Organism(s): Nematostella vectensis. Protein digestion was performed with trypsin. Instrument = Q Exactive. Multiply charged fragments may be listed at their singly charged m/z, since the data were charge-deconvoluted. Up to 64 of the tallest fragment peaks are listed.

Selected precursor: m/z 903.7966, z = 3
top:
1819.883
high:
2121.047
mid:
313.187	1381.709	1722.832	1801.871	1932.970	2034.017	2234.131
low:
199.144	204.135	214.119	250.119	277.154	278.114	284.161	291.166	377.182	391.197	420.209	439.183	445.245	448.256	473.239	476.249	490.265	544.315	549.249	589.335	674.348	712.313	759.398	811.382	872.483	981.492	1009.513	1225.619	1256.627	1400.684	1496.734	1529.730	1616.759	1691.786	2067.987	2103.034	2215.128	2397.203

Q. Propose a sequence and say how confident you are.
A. VVNYLSTLPPEDRPFGIVYEESGK - confident, 99%

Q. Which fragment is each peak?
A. y16 1819.883, y19 2121.047, y20 2234.131, y17 1932.970, y18 2034.017, y15 1722.832, b3 313.187, y16-18 1801.871, y12 1381.709, NYL internal 391.197, NY-28 internal 250.119, b4 476.249, y3 291.166, y21 2397.203, a4 448.256, VNYL internal 490.265, NY internal 278.114, y13 1496.734, y6 712.313, b2 199.144, VNY internal 377.182, b5 589.335, PPED internal 439.183, y4 420.209, y7 811.382, y5 549.249, y11 1225.619, y19-18 2103.034, VN internal 214.119, y2 204.135, b7-18 759.398, YL internal 277.154, y9 981.492, b8-18 872.483

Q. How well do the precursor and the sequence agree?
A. Calc. m/z 903.7972, error -0.7 ppm.

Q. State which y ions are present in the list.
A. y2, y3, y4, y5, y6, y7, y9, y11, y12, y13, y15, y16, y17, y18, y19, y20 and y21.

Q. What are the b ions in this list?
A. b2, b3, b4 and b5.

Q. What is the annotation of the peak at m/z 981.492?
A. For m/z 981.492, the assignment is y9: the last 9 residues (GIVYEESGK), charge 1+.